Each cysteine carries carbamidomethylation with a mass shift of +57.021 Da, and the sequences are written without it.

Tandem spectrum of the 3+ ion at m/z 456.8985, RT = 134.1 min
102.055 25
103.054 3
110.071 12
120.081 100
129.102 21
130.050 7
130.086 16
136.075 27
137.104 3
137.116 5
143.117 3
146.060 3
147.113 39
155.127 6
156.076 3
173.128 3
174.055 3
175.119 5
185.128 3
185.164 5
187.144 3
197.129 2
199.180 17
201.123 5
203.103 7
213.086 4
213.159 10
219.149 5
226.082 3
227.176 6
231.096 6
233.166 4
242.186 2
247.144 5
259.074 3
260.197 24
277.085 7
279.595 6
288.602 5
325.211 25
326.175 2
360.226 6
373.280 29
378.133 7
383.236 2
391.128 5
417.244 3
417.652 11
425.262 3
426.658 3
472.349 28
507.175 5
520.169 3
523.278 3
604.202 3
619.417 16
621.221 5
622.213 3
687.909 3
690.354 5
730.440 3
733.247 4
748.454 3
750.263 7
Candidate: TEM(+15.99)ENEFVLIK - 99%
Elemental formula: C60H97N13O21S
Explained intensity: 70%
From protein: Keratin, type II cytoskeletal 8 (KRT8, P05787)
Position in protein: 187-197
Taxon: Homo sapiens
Neutral mass: 1367.674 Da
Order taken from the database: T1-E2
Annotation: y(1) +K (147.113), y(2) +I (260.197), y(3) +L (373.280), y(3)(2+) (187.144), y(4) +V (472.349), y(5) +F (619.417), y(6) +E (748.454), b(2) +TE (231.096), b(3) +M(+15.99) (378.133), b(4) +E (507.175), b(5) +N (621.221), b(6) +E (750.263), y(1)-H2O (129.102), y(1)-NH3 (130.086), y(2)-H2O (242.186), b(2)-H2O (213.086), a(2) (203.103), internal-VL-CO (185.164), internal-LI-CO (199.180), internal-VL (213.159), internal-FV-CO (219.149), internal-LI (227.176), internal-FV (247.144), internal-EM(+15.99)-H2O (259.074), internal-EM(+15.99) (277.085), internal-FVL (360.226), internal-M(+15.99)EN (391.128), internal-EM(+15.99)EN (520.169), imm. E (102.055), imm. F (120.081)

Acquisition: The sample comes from Homo sapiens. FFPE tissue protein extraction, Super-SILAC spike-in standard, FASP digestion, SAX fractionation into 6 fractions, LC-MS/MS on Q Exactive. Proteolysis was carried out with trypsin. Fragmentation | HCD.